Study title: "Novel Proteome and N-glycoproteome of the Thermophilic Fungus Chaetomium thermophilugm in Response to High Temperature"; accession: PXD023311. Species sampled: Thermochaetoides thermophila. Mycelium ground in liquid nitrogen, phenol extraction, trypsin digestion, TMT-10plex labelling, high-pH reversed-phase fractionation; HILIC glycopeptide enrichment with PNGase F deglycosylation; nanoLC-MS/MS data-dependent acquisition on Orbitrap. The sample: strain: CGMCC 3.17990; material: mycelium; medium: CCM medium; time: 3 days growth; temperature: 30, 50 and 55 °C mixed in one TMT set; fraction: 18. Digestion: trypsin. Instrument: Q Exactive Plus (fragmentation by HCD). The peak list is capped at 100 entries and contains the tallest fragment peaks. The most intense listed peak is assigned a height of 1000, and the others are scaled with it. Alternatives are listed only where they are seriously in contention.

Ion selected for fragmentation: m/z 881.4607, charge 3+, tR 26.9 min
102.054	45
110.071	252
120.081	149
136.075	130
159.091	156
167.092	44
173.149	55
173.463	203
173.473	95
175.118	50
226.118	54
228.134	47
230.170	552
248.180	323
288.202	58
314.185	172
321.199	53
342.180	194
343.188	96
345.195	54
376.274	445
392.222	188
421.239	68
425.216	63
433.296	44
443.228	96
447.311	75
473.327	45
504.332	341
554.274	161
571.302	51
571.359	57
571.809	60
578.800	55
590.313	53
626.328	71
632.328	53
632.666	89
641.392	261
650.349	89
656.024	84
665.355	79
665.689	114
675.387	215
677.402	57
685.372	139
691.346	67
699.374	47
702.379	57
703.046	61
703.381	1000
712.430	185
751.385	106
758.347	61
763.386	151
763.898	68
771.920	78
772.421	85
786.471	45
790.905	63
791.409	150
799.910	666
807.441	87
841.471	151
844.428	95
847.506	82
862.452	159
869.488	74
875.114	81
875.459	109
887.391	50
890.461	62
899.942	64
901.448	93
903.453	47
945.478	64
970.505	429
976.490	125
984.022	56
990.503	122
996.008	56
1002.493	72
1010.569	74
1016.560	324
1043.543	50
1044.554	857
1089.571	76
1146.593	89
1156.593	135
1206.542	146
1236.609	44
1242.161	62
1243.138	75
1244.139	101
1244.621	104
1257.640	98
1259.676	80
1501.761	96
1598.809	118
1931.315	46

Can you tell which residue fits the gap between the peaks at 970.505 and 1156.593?
The spacing of 186.088 matches tryptophan (W), whose residue mass is 186.079.

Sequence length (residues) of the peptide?
It has 18 residues.

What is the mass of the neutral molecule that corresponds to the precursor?
The m/z less the proton mass (1.00728), all multiplied by 3, is 2641.360 Da.

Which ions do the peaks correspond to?
ion	m/z
y1	376.274
y2	504.332
y3	641.392
y3^2	321.199
y4	712.430
y5	841.471
y5^2	421.239
y6	970.505
y7	1156.593
y7^2	578.800
y8	1257.640
y10	1501.761
y10^2	751.385
y11	1598.809
y11^2	799.910
b4	703.381
b7	1044.554
b8^2	571.302
b13^2	901.448
y11-18^2	790.905
b4-18	685.372
b4-18^2	343.188
a1	102.054
a4	675.387
a7	1016.560
precursor-18^3	875.459
internal PPF	342.180
internal PPFT	443.228
internal PPFTWE	758.347
immonium H	110.071
immonium F	120.081
immonium W	159.091
cleaved tag	230.170
b8^2+i	571.809

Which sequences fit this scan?
(+42.01)-SESK(+229.16)PPFPPFTWEEAHQK(+229.16)
Certainty: 0.99

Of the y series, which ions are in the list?
y1, y2, y3, y4, y5, y6, y7, y8, y10 and y11.

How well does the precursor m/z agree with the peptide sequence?
theoretical_mz=881.4600; error=+0.8 ppm.